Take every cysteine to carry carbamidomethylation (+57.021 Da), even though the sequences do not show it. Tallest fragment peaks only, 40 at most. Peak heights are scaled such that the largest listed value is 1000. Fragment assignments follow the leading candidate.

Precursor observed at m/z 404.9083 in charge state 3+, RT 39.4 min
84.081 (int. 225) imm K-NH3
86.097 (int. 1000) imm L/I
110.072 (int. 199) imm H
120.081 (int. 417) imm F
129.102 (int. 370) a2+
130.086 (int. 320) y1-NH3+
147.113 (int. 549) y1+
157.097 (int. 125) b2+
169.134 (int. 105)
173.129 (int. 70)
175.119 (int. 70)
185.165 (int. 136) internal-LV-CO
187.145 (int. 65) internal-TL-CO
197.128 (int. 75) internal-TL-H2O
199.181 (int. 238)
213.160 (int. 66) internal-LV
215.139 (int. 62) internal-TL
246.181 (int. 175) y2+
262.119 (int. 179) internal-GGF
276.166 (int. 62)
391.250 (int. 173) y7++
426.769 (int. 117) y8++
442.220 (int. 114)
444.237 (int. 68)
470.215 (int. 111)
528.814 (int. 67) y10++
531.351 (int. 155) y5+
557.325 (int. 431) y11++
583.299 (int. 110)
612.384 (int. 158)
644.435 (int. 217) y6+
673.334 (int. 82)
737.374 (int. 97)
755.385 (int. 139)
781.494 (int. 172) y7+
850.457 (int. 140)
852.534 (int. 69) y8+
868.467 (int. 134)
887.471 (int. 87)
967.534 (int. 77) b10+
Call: VGGFAHLATLVK
Confidence: 0.99
Mods: none
Molecular formula: C57H93N15O14
Monoisotopic mass: 1211.7026 Da
Precursor error: +0.4 ppm
Explained intensity: 75%
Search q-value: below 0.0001
Source protein: 5'-Nucleotidase/2',3'-cyclic phosphodiesterase or related esterase (soxB, Q0K5V0)
Location: 115-126
Residues whose order the peaks leave open: G3-F4, A8-L10

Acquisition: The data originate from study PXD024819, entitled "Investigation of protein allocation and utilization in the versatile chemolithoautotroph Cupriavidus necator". Sample origin: Cupriavidus necator H16. Experimental condition: strain: H16 (DSM 428); genome: GCA_000009285.2; material: whole cells; setting: chemostat steady state; medium: minimal medium, ammonium limitation (fructose carbon source); dilution rate: 0.25 per hour. Digestion was done with trypsin. Instrument: Q Exactive HF, HCD.